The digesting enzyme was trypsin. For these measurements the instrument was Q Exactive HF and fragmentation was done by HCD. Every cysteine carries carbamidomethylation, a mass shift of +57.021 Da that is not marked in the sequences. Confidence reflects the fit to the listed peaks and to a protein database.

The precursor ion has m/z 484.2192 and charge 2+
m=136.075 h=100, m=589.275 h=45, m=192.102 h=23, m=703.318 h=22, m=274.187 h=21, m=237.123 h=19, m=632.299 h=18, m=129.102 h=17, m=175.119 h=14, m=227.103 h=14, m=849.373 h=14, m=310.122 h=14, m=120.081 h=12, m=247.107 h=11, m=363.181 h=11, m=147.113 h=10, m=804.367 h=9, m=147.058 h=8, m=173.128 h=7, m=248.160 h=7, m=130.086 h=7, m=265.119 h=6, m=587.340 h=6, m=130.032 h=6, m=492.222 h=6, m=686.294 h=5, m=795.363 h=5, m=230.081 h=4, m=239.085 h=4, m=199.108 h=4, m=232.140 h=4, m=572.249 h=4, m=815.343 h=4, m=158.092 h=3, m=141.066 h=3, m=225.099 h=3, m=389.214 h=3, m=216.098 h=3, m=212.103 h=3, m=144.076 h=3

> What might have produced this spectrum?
{"YTNPEMGR": 0.99}

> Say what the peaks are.
136.075 → imm Y
589.275 → y5
703.318 → y6
237.123 → a2
175.119 → y1
227.103 → internal-PE
247.107 → b2-H2O
363.181 → y3
804.367 → y7
265.119 → b2
492.222 → y4
686.294 → y6-NH3
199.108 → internal-PE-CO
232.140 → y2
572.249 → y5-NH3
158.092 → y1-NH3
216.098 → internal-TN
212.103 → internal-NP

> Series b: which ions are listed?
b2.

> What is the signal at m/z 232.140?
m/z 232.140 corresponds to y2, i.e. the last 2 residues (GR), charge 1+.

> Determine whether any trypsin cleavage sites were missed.
None.